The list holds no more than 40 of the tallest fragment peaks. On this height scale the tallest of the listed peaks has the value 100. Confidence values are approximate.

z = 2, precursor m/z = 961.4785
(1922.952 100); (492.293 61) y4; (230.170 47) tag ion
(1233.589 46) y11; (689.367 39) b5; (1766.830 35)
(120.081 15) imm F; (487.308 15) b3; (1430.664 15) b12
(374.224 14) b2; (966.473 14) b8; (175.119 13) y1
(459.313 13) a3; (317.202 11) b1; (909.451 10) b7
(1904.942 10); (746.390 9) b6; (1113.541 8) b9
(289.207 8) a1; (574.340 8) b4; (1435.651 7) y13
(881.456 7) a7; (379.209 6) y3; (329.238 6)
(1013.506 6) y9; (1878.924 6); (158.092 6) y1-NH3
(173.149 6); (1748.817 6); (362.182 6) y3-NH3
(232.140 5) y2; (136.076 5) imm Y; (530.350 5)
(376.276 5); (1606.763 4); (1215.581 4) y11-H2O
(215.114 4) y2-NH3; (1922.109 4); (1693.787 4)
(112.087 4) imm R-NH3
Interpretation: [+229.1629]-SGLSDGYGFTTDLFGR
Confidence: almost certain, 99%
Other contenders: none in contention
Modifications: a TMT 6/10/11-plex tag on the N-terminus
Elemental formula: C83[13C]4H129N20[15N]O28
Monoisotopic mass: 1920.9420 Da
Backbone bonds with an ion: 13 of 15
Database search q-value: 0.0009
Protein: Heterogeneous nuclear ribonucleoprotein F (HNRNPF, P52597)
Residues: 247-262
Taxon: Homo sapiens
Measured neutral mass: 1920.942 Da
Cleavage: one end was not made by the enzyme

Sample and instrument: Taxon: Homo sapiens. Enzyme used for proteolysis: trypsin. Instrument = Q Exactive HF-X. The software merged each recognised isotope cluster into one peak at charge 1.